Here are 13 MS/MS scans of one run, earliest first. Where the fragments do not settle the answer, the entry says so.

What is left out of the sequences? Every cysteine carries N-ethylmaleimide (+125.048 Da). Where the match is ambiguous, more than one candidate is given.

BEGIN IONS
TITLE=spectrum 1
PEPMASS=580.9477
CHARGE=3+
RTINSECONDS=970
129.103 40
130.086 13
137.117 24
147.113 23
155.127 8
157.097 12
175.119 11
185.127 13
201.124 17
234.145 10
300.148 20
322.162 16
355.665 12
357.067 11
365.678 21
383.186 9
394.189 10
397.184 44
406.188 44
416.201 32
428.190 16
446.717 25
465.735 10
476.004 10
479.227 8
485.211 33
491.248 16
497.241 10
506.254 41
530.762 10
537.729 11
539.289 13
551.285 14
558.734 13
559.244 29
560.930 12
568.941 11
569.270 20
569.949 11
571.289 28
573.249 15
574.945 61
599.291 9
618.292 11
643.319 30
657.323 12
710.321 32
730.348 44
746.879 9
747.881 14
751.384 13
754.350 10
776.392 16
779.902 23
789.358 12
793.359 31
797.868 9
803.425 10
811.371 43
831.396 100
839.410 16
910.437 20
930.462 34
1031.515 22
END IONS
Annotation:
y1 +K 147.113
y2 +S 234.145
y5 +GQS 506.254
y6 +H 643.319
y6^2 322.162
y7 +S 730.348
y7^2 365.678
y8 +T 831.396
y8^2 416.201
y9 +V 930.462
y9^2 465.735
y10 +T 1031.515
y13^2 +GPQ 657.323
b3 +[Acetyl]-RND 428.190
b4 +G 485.211
b6 +PQ 710.321
b6^2 355.665
b7 +T 811.371
b7^2 406.188
b8 +V 910.437
b11^2 +TSH 618.292
b14^2 +GQS 754.350
b15^2 +S 797.868
y1-H2O 129.103
y1-NH3 130.086
y11-H2O^2 571.289
b7-H2O 793.359
b7-H2O^2 397.184
b8-H2O^2 446.717
b9-H2O^2 497.241
b15-NH3^2 789.358
prec-H2O^3 574.945
int(TV) 201.124
Peptide matches: {"[Acetyl]-RNDGPQTVTSHGQSSK": "more likely than not, 80%"}

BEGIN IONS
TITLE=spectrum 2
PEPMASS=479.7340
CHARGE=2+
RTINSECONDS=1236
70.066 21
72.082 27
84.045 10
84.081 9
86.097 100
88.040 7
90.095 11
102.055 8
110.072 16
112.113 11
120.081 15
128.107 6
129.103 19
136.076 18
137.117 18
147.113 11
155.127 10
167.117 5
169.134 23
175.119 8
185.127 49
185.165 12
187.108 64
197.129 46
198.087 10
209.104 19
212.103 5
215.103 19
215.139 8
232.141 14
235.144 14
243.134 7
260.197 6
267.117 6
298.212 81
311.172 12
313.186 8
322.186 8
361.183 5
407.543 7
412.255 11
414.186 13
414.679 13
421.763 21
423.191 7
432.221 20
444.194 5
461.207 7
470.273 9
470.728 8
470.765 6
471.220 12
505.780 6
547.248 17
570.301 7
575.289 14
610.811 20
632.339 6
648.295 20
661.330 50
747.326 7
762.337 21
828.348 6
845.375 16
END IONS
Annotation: no assignments
Peptide matches: no confident match

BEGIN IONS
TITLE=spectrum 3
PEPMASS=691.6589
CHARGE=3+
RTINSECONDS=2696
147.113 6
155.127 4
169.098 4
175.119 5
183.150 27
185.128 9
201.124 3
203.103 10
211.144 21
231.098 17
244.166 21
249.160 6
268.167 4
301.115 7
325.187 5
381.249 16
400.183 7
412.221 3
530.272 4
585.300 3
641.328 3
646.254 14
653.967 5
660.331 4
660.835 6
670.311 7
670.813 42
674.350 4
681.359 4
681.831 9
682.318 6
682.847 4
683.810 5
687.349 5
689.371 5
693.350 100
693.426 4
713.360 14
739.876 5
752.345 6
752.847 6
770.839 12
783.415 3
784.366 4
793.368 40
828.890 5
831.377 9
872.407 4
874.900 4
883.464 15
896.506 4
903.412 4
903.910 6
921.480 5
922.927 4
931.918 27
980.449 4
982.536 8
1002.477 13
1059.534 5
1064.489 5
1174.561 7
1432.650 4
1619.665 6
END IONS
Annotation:
y1 +K 147.113
y2 +P 244.166
y10 1059.534
y10^2 530.272
y11 +D 1174.561
y13 +EE 1432.650
y14^2 +A 752.345
y16^2 +SA 831.377
y17^2 +S 874.900
y18^2 +G 903.412
y19^2 +G 931.918
b2 +[Delta:H(2)C(2)]-IA 211.144
b3 +G 268.167
b4 +G 325.187
b5 +S 412.221
b8 +SAA 641.328
a2 183.150
y14^2 M+1 752.847
y18^2 M+1 903.910
Peptide matches: {"[Delta:H(2)C(2)]-IAGGSSAAEEDGAEEKTAEPK": "more likely than not, 75%"}

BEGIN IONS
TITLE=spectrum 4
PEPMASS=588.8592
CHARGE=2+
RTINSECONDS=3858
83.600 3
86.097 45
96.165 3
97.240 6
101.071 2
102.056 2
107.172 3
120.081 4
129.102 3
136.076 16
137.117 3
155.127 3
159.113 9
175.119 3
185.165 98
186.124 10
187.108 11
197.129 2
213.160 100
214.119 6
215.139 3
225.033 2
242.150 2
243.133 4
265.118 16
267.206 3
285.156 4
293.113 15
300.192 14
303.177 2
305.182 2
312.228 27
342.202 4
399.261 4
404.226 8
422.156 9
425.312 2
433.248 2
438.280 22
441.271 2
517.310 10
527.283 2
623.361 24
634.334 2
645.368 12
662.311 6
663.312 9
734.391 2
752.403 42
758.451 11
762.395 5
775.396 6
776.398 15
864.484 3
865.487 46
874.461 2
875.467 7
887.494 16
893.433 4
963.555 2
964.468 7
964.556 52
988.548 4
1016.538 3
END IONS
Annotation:
y1 +K[Label:13C(6)15N(2)] 155.127
y4 +PSV 438.280
y6 +GQ 623.361
y7 +E 752.403
y8 +I 865.487
y8^2 433.248
y9 +V 964.556
b2 +VI 213.160
b3 +V 312.228
b4 +I 425.312
y1-H2O 137.117
y6-H2O^2 303.177
y7-H2O 734.391
a2 185.165
int(SV-CO) 159.113
int(SV) 187.108
int(IE-CO) 215.139
int(IE) 243.133
int(VIE) 342.202
immonium L/I 86.097
immonium Q 101.071
immonium E 102.056
Peptide matches: {"VIVIEGQPSVK[Label:13C(6)15N(2)]": "almost certain, 99%"}
PTMs: a heavy SILAC label on K11; Molecular formula: C47[13C]6H93N11[15N]2O16; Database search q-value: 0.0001; Order taken from the database: V1-I2, G6-Q7, P8-V10

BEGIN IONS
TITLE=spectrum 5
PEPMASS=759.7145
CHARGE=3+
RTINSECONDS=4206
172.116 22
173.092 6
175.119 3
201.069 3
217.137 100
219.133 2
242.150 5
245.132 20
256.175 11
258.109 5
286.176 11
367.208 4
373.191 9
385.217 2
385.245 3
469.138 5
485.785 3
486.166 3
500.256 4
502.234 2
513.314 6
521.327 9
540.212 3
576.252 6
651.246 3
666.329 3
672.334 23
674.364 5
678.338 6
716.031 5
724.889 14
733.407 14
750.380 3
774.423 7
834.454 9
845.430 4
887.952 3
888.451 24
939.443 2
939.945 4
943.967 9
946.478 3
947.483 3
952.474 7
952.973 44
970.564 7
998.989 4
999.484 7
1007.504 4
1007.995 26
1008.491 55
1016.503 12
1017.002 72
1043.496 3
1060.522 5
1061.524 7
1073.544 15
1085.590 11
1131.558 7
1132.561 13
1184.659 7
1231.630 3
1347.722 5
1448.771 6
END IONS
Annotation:
y2 +TK[Label:13C(6)15N(2)] 256.175
y3 +E 385.217
y4 +K[Label:13C(6)15N(2)] 521.327
y6 +PD 733.407
y6^2 367.208
y7 +T 834.454
y8 +K[Label:13C(6)15N(2)] 970.564
y8^2 485.785
y9 +D 1085.590
y10 +V 1184.659
y11 +Y 1347.722
y11^2 674.364
y12 +T 1448.771
y12^2 724.889
y13^2 +V 774.423
y14^2 +C 888.451
y15^2 +E 952.973
y16^2 +Q 1017.002
y16^3 678.338
y17^2 +I 1073.544
y17^3 716.031
b2 +MI 245.132
b3 +Q 373.191
b4 +E 502.234
y15-H2O^2 943.967
y16-H2O^2 1007.995
y16-NH3^2 1008.491
a2 217.137
int(IQ) 242.150
int(QE) 258.109
int(QEC) 486.166
Peptide matches: {"MIQECVTYVDK[Label:13C(6)15N(2)]TPDK[Label:13C(6)15N(2)]ETK[Label:13C(6)15N(2)]": "almost certain, 99%"}
PTMs: a heavy SILAC label on K11, a heavy SILAC label on K15 and a heavy SILAC label on K18; Molecular formula: C79[13C]18H157N17[15N]6O34S2; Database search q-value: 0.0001; Order taken from the database: P13-D14, T17-K18

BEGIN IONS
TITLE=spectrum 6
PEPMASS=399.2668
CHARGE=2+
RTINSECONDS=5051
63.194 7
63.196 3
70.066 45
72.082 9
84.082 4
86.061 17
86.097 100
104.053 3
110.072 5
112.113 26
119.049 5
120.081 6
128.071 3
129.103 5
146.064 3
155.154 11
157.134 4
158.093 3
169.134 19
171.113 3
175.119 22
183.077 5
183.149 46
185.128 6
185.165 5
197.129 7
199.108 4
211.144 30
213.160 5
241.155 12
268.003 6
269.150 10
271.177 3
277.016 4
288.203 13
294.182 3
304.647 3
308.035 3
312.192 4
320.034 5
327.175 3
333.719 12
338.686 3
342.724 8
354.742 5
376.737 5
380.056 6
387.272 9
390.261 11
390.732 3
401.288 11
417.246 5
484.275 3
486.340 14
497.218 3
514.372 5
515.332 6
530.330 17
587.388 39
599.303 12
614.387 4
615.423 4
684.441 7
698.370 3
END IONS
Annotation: no assignments
Peptide matches: none found

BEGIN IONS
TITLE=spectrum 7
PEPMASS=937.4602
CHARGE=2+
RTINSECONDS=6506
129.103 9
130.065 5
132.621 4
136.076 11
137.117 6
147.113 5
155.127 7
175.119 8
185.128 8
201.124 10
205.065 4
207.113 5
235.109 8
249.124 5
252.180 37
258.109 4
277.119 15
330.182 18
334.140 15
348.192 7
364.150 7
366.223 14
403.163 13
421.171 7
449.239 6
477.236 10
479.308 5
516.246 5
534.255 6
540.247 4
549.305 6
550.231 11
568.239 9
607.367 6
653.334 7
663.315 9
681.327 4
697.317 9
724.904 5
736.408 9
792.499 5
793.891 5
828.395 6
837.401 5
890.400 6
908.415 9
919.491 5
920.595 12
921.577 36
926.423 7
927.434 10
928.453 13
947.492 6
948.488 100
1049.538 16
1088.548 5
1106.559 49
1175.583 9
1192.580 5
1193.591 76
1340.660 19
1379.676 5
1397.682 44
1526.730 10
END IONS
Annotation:
y1 +K[Label:13C(6)15N(2)] 155.127
y2 +P 252.180
y3 +N 366.223
y4 +L 479.308
y5 +Q 607.367
y6 +E 736.408
y8 +PD 948.488
y9 +T 1049.538
y10 +G 1106.559
y11 +S 1193.591
y12 +F 1340.660
y13 +G 1397.682
y14 +E 1526.730
y15^2 +F 837.401
b2 +LS 201.124
b3 +F 348.192
b4 +E 477.236
b5 +G 534.255
b6 +F 681.327
b9 +SGT 926.423
y1-H2O 137.117
y10-H2O 1088.548
y11-H2O 1175.583
y13-H2O 1379.676
y15-H2O^2 828.395
b3-H2O 330.182
b5-H2O 516.246
b6-H2O 663.315
b9-H2O 908.415
a4 449.239
a6 653.334
prec-H2O^2 928.453
int(SF-CO) 207.113
int(SF) 235.109
int(FE-CO) 249.124
int(EQ) 258.109
int(FE) 277.119
int(FEG) 334.140
int(SFE) 364.150
int(SFEG) 421.171
int(PDEQLN) 697.317
Peptide matches: {"LSFEGFSGTPDEQLNPK[Label:13C(6)15N(2)]": "almost certain, 99%"}
PTMs: a heavy SILAC label on K17; Molecular formula: C77[13C]6H124N18[15N]2O29; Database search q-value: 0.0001; Order taken from the database: L1-S2, P10-D11

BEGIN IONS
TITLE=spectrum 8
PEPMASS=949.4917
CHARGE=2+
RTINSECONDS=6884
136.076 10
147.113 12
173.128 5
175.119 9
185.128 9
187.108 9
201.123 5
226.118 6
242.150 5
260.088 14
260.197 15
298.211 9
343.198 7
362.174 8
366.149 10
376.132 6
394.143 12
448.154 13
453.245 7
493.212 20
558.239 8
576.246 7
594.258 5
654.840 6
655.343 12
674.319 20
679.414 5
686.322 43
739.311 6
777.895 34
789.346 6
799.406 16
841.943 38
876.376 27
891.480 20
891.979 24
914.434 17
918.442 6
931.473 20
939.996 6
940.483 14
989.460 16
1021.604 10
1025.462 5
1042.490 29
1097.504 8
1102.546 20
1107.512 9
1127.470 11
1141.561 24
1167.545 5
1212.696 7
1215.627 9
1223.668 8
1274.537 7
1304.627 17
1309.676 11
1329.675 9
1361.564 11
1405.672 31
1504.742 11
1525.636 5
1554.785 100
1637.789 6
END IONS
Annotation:
y1 +K 147.113
y2 +L 260.197
y5 +CGE 674.319
y6 +D 789.346
y7 +S 876.376
y8 +I 989.460
y9 +L 1102.546
y10 +L 1215.627
y11 +N 1329.675
y13 +PQ 1554.785
y13^2 777.895
y14^2 +K 841.943
y15^2 +V 891.480
b3 +DVK 343.198
b9 1021.604
b11 +SD 1223.668
b14 +CGE 1637.789
a2 187.108
prec-NH3^2 940.483
int(IS-CO) 173.128
int(IS) 201.123
int(PQ) 226.118
int(PQNL) 453.245
int(PQNLLI) 679.414
y15^2 M+1 891.979
Peptide matches: {"DVKPQNLLISDCGELK via the M+1 peak": "almost certain, 99%"}
PTMs: only the fixed ones; Molecular formula: C82H137N21O28S; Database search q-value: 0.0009; Order taken from the database: P4-Q5, C12-E14

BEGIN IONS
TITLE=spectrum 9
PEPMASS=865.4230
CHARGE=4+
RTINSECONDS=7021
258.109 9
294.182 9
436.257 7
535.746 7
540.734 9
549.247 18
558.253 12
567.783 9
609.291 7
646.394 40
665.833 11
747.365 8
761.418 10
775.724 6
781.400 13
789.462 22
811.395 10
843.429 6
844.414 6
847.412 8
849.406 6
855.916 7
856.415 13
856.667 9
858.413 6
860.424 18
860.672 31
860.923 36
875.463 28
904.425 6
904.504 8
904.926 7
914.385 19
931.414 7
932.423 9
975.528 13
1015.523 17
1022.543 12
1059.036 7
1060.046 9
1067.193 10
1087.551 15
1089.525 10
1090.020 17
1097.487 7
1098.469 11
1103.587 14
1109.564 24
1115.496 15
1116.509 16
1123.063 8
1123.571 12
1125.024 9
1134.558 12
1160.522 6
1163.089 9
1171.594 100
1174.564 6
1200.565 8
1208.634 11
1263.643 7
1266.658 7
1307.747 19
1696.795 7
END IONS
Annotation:
y2 +FK 294.182
y4 +AA 436.257
y6 +PI 646.394
y7 +D 761.418
y8 +N 875.463
y9 +F 1022.543
y10 +S 1109.564
y11 +V 1208.634
y18^2 1015.523
y19^2 +S 1059.036
y20^2 +G 1087.551
y21^2 +A 1123.063
y22^2 +P 1171.594
y22^3 781.400
y24^2 +PS 1263.643
y30^3 1067.193
b2 +QE 258.109
b8 931.414
b10 +PS 1115.496
b10^2 558.253
b17^2 904.926
b21^2 1125.024
b22^2 +V 1174.564
y22-NH3^2 1163.089
b8-NH3 914.385
b10-H2O 1097.487
b10-NH3 1098.469
b10-H2O^2 549.247
b21-NH3^2 1116.509
prec-H2O^4 860.424
prec-NH3^4 860.672
prec-NH3^4 M+1 860.923
b8 M+1 932.423
y21^2 M+1 1123.571
Peptide matches: {"QESSQEKNPSPAGSPQRDPLDVSFNDPIAAFK via the M+2 peak": "almost certain, 99%"}
PTMs: none; Molecular formula: C149H230N42O53; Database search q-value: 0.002; Order taken from the database: Q1-E2, S3-N8, P9-S10, P15-R17, D18-D21, P27-I28, F31-K32

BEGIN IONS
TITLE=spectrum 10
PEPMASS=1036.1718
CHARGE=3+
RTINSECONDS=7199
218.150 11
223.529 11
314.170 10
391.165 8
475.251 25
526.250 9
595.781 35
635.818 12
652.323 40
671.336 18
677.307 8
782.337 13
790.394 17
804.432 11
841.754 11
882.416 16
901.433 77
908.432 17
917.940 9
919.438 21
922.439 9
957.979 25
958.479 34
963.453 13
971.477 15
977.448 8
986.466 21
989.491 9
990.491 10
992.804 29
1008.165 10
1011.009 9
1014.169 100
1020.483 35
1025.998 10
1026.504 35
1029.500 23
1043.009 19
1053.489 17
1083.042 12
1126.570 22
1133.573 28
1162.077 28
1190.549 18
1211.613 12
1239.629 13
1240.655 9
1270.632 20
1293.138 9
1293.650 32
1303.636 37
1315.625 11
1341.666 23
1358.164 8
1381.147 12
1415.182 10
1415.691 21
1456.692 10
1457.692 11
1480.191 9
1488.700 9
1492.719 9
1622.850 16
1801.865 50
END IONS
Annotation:
y2 +AK 218.150
y4 +EQ 475.251
y6 +SD 677.307
y7 +L 790.394
y8 +E 919.438
y9 +T 1020.483
y10 +L 1133.573
y11 +H 1270.632
y11^2 635.818
y12 +A 1341.666
y12^2 671.336
y13 +D 1456.692
y16 +PTF 1801.865
y16^2 901.433
y17^2 +L 957.979
y18^2 +H 1026.504
y19^2 +L 1083.042
y20^2 +S 1126.570
y21^2 +A 1162.077
y22^2 +V 1211.613
y23^2 +Y 1293.138
y25^2 +DE 1415.182
y26^2 +M[Oxidation] 1488.700
y26^3 992.804
b3 +KM[Oxidation]D 391.165
b6 +EYV 782.337
b9 +ASL 1053.489
b10 +H 1190.549
b10^2 595.781
b11 +L 1303.636
b11^2 652.323
b15^2 882.416
b16^2 +A 917.940
b17^2 +H 986.466
b18^2 +L 1043.009
b23^2 1315.625
y26-NH3^2 1480.191
b9-CH4SO 989.491
b11-CH4SO 1239.629
prec-CH4SO^3 1014.169
prec-H2O^3 1029.500
y17^2 M+1 958.479
b9-CH4SO M+1 990.491
y23^2 M+1 1293.650
y25^2 M+1 1415.691
y13 M+1 1457.692
Peptide matches: {"KM[Oxidation]DEYVASLHLPTFDAHLTELSDEQAK via the M+2 peak": "almost certain, 99%"}
PTMs: oxidation on M2; Molecular formula: C136H210N34O47S; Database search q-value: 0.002; Order taken from the database: P12-F14, S22-D23, E24-Q25, A26-K27

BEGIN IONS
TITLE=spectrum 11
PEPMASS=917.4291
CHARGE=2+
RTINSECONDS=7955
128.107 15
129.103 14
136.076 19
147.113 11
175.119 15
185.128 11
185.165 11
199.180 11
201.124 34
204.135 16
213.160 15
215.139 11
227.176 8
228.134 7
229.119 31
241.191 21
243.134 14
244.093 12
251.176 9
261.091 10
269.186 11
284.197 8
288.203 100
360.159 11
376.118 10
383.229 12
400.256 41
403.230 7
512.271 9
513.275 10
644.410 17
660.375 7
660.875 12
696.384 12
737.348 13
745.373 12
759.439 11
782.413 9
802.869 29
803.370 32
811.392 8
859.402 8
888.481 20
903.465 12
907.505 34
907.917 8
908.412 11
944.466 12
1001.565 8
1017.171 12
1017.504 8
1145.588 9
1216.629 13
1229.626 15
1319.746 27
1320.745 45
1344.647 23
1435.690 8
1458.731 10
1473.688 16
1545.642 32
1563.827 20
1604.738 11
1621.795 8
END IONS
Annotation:
y1 +R 175.119
y2 +L 288.203
y3 +D 403.230
y5 +KL 644.410
y6 +D 759.439
y7 +E 888.481
y8 +I 1001.565
y9 +C 1229.626
y10 +D 1344.647
y11 +E 1473.688
y11^2 737.348
y12 +M 1604.738
y12^2 802.869
b2 +DI 229.119
b3 +M 360.159
b12 1545.642
a2 201.124
prec-H2O^2 907.917
prec-NH3^2 908.412
int(IE-CO) 215.139
int(IE) 243.134
int(ME) 261.091
int(MED) 376.118
y12^2 M+1 803.370
Peptide matches: {"DIMEDCIEDKLDLR via the M+1 peak": "almost certain, 99%"}
PTMs: only the fixed ones; Molecular formula: C76H125N19O29S2; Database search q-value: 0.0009; Order taken from the database: D1-I2, K10-L11

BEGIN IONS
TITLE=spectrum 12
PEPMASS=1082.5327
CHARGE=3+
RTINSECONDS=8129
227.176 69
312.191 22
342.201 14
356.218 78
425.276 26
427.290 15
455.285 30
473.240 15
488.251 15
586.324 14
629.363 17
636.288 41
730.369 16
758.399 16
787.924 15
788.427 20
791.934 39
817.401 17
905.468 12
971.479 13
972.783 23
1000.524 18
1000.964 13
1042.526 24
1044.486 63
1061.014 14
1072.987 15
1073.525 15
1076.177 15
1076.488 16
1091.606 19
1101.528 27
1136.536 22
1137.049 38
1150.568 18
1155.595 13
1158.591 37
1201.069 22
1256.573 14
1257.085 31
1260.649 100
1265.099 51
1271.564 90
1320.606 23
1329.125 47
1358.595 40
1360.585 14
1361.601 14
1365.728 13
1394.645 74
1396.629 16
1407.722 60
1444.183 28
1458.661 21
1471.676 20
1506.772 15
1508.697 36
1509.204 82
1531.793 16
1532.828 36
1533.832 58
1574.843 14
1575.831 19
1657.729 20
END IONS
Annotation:
y3 +CLK 488.251
y5 +EI 730.369
y6 +S 817.401
y9 +PEC 1271.564
y9^2 636.288
y10 +S 1358.595
y11 +L 1471.676
y13 +GE 1657.729
y16^2 +TNK 1000.964
y17^2 +S 1044.486
y19^2 +AI 1136.536
y20^2 +E 1201.069
y21^2 +Q 1265.099
y22^2 +Q 1329.125
y23^2 +M 1394.645
y24^2 +V 1444.183
y25^2 +E 1508.697
b2 +IL 227.176
b3 +E 356.218
b4 +V 455.285
b5 +M 586.324
b8 +QQE 971.479
b9 +A 1042.526
b10 +I 1155.595
b22^2 1257.085
y21-NH3^2 1256.573
y22-NH3^2 1320.606
a4 427.290
int(LEV) 342.201
int(LEVM) 473.240
y25^2 M+1 1509.204
Peptide matches: {"ILEVMQQEAISTNKGELSPECSEICLK via the M+3 peak": "almost certain, 99%"}
PTMs: only the fixed ones; Molecular formula: C138H228N34O49S3; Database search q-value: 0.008; Order taken from the database: T12-K14, G15-E16, P19-C21, E23-I24, C25-K27

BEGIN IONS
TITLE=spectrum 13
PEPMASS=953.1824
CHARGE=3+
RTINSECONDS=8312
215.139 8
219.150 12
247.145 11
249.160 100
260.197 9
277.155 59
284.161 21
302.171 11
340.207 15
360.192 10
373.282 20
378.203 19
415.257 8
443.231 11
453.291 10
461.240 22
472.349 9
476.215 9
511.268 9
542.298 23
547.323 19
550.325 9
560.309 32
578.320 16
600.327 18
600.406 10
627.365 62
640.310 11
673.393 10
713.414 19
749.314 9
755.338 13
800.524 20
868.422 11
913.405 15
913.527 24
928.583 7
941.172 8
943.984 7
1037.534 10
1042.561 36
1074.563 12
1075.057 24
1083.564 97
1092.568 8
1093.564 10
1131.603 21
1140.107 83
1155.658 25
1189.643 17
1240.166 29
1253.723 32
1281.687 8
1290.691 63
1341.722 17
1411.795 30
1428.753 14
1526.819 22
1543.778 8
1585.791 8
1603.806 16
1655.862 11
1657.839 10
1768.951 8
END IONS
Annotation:
y2 +IK 260.197
y3 +L 373.282
y4 +V 472.349
y5 +Q 600.406
y7 +SL 800.524
y8 +Q 928.583
y11 +PNN 1253.723
y11^2 627.365
y13 +GT 1411.795
y14 +N[Deamidated] 1526.819
y15 +E 1655.862
y16 +L 1768.951
y19^2 +PYH 1083.564
y20^2 +I 1140.107
y21^2 +V 1189.643
y22^2 +T 1240.166
y23^2 +T 1290.691
b2 +YL 277.155
b3 +T 378.203
b5 +TV 578.320
b14 1603.806
y19-H2O^2 1074.563
y19-NH3^2 1075.057
y20-NH3^2 1131.603
y23-H2O^2 1281.687
b3-H2O 360.192
b4-H2O 461.240
b5-H2O 560.309
b6-H2O 673.393
b14-H2O 1585.791
a2 249.160
a5 550.325
int(LT) 215.139
int(TTV-H2O) 284.161
int(TTV) 302.171
int(LTTV) 415.257
int(IPYH) 511.268
int(PYHLE) 640.310
int(PYHLEN[Deamidated]) 755.338
Peptide matches: {"YLTTVIPYHLEN[Deamidated]GTPNNQSLQVLIK via the M+1 peak": "highly likely, 90%"}
PTMs: deamidation on N12; Molecular formula: C130H206N32O40; Order taken from the database: Y1-L2, P7-H9, G13-T14, P15-N17, S19-L20, I24-K25

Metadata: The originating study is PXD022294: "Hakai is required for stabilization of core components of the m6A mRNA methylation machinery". Biological source: Drosophila melanogaster. Recorded for this sample: strain: S2R+; material: cells; silac mix: Hakai knockdown (heavy) vs lacZ control knockdown (light), forward. Digestion: trypsin. Recorded with HCD fragmentation (instrument: Q Exactive Plus).